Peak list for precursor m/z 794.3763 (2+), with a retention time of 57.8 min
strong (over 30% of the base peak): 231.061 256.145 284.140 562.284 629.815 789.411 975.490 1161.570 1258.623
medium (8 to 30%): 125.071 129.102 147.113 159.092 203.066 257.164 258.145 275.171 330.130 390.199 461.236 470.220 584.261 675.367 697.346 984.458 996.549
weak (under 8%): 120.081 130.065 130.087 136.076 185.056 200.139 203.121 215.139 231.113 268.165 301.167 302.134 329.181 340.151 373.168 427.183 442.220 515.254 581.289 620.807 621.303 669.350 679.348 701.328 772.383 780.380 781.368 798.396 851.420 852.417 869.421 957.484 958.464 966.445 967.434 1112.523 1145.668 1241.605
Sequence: DDVPWWNLTADQK
Estimated confidence: very high, 99%
Modified residues: none
Explained intensity: 85%
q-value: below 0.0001
From protein: Outer membrane protein assembly factor BamA (bamA, Q7N8N9)
Residues: 201-213
Taxon: Photorhabdus laumondii
Precursor neutral mass: 1586.738 Da
Order not fixed by the main ion series: none
Peak assignments: y1 (147.113), y2 (275.171), y3 (390.199), y4 (461.236), y5 (562.284), y6 (675.367), y7 (789.411), y8 (975.490), y9 (1161.570), y9++ (581.289), y10 (1258.623), y10++ (629.815), y11++ (679.348), b2 (231.061), b3 (330.130), b4 (427.183), y1-H2O (129.102), y1-NH3 (130.087), y2-H2O (257.164), y2-NH3 (258.145), y3-NH3 (373.168), y6-H2O++ (329.181), y7-NH3 (772.383), y8-H2O (957.484), y8-NH3 (958.464), y10-NH3 (1241.605), y10-H2O++ (620.807), y10-NH3++ (621.303), a2 (203.066), a3 (302.134), int(LT) (215.139), int(PW-CO) (256.145), int(PW) (284.140), int(PWW) (470.220), int(WNLT) (515.254), int(PWWN) (584.261), int(PWWNL) (697.346), int(PWWNLT) (798.396), imm W (159.092)

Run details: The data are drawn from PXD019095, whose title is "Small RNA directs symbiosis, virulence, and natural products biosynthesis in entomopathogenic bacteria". The sample was taken from Photorhabdus laumondii. Protein cleavage by trypsin. Note that the instrument was Q Exactive.